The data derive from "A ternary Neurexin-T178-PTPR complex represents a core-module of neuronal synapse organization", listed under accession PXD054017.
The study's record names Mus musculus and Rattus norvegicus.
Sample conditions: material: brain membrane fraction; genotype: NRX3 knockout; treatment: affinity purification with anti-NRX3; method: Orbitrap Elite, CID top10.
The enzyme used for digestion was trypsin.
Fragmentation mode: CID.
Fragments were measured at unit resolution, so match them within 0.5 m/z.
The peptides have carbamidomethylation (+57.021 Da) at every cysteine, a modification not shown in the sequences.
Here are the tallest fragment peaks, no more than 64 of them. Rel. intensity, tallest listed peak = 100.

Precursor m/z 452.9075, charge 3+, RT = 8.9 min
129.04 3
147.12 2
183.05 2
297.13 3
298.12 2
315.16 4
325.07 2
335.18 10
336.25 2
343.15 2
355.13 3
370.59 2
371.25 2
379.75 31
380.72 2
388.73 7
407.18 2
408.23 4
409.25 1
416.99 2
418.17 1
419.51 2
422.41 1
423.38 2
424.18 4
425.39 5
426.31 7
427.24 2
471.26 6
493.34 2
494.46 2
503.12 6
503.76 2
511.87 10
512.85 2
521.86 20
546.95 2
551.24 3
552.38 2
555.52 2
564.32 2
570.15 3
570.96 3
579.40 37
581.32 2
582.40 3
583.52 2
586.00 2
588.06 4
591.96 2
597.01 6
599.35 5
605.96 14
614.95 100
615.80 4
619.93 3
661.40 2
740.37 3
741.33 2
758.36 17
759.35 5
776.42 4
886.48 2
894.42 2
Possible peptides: {"KADGVKPQTN[Ammonia-loss]STK": "low, 50%", "KADGVKPQ[Ammonia-loss]TNSTK": "very low, 20%"}
The fragments leave the site open.
Observed mass: 1355.701 Da
Assignments for the leading candidate: 147.12 -> y1, 335.18 -> y3, 661.40 -> y6, 758.36 -> y7, 379.75 -> y7++, 886.48 -> y8, 521.86 -> y10++, 579.40 -> y11++, 614.95 -> y12++, 315.16 -> b3, 471.26 -> b5, 599.35 -> b6, 511.87 -> b10++, 740.37 -> y7-H2O, 297.13 -> b3-H2O, 355.13 -> b4-NH3, 581.32 -> b6-H2O, 605.96 -> b12++ or y12-H2O++, 741.33 -> y7-H2O isotope, 759.35 -> y7 isotope